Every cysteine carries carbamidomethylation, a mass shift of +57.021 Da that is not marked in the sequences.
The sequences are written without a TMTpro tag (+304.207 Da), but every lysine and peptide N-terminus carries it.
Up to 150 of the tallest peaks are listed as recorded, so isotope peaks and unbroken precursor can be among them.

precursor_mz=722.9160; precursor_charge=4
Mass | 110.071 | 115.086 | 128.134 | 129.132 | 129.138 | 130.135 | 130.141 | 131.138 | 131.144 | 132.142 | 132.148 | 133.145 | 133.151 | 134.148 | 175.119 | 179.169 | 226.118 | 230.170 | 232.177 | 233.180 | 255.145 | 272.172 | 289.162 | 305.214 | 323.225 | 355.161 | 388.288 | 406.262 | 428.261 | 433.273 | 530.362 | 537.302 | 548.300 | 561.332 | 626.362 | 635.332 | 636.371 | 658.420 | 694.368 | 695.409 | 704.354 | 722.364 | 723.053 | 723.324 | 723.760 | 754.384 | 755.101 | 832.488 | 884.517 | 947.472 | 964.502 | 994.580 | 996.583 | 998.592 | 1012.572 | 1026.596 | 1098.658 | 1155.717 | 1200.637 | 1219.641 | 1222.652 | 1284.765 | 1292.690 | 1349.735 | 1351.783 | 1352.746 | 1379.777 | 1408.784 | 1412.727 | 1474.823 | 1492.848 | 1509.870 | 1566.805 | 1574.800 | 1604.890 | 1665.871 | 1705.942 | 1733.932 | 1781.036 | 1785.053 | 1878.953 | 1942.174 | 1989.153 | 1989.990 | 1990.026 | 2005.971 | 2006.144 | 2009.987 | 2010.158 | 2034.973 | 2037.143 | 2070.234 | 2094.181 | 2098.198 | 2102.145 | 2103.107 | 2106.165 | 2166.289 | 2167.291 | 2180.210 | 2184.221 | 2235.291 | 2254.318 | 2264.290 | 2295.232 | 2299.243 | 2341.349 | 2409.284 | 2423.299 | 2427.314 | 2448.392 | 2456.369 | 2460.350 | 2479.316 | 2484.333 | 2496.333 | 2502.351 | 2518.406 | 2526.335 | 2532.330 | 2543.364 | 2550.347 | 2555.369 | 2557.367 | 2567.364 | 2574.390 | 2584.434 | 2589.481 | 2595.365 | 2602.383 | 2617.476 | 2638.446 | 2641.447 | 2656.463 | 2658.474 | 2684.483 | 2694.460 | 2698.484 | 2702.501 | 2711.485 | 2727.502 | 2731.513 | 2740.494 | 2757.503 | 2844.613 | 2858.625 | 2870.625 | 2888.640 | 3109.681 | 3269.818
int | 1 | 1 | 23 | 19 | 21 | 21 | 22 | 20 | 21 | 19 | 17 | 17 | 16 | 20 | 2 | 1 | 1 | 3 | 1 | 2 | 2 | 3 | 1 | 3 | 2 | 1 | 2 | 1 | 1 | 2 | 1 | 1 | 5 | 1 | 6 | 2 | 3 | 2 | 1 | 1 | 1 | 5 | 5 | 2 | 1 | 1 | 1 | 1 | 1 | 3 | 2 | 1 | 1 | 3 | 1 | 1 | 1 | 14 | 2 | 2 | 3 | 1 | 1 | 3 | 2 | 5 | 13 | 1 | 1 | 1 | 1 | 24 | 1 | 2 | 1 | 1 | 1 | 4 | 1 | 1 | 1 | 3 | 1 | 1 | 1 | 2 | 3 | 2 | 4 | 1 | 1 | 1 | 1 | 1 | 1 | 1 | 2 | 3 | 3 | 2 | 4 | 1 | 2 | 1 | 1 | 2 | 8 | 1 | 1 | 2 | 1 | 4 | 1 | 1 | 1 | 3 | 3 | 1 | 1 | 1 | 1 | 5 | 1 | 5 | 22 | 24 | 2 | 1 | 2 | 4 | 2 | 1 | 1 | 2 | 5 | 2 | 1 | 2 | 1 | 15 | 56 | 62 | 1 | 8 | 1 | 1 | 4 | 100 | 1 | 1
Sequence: QDSSPQKPQEPKPTGVPR
Confidence: near certain
Also possible: n/a
Theoretical neutral mass: 2887.6337 Da
Precursor mass error: +0.4 ppm
Explained intensity: 57%
Bonds covered: 13 of 17
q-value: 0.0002
Neutral mass: 2887.635 Da
Stretches of unproven order: S4-P5, P8-Q9, P11-K12, P13-T14
Peak identities: 2888.640 [precursor]; 1509.870 [y11]; 128.134 [tag reporter]; 130.141 [tag reporter]; 130.135 [tag reporter]; 129.138 [tag reporter]; 131.144 [tag reporter]; 134.148 [tag reporter]; 131.138 [tag reporter]; 132.142 [tag reporter]; 129.132 [tag reporter]; 133.145 [tag reporter]; 132.148 [tag reporter]; 133.151 [tag reporter]; 1155.717 [y8]; 1379.777 [b7]; 2341.349 [y16]; 626.362 [y6]; 548.300 [b2]; 1733.932 [b10]; 2456.369 [y17]; 272.172 [y2]; 1942.174 [y12]; 305.214 [cleaved tag]; 947.472 [b6]; 433.273 [b1]; 1351.783 [a7]; 658.420 [PQK internal]; 2617.476 [b16]; 635.332 [b3]; 2254.318 [y15]; 255.145 [y2-NH3]; 175.119 [y1]; 1604.890 [b9]; 2518.406 [b15]; 1705.942 [a10]; 704.354 [b4-H2O]; 755.101 [b12+++]; 1284.765 [y9]; 428.261 [y4]; 2589.481 [a16]; 355.161 [PQE internal]; 1492.848 [y11-NH3]; 884.517 [PQEPK internal]; 1012.572 [PQKPQE internal]; 2070.234 [y13]

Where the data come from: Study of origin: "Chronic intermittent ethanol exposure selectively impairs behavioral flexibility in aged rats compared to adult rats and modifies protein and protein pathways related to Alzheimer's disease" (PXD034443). The sample comes from Rattus norvegicus. Sample details: material: hippocampus; time: aged (70 weeks old at start); tmt mix: ethanol gavage and water gavage rats; fraction: 4. The digesting enzyme was trypsin. The mass spectrometer was Q Exactive HF.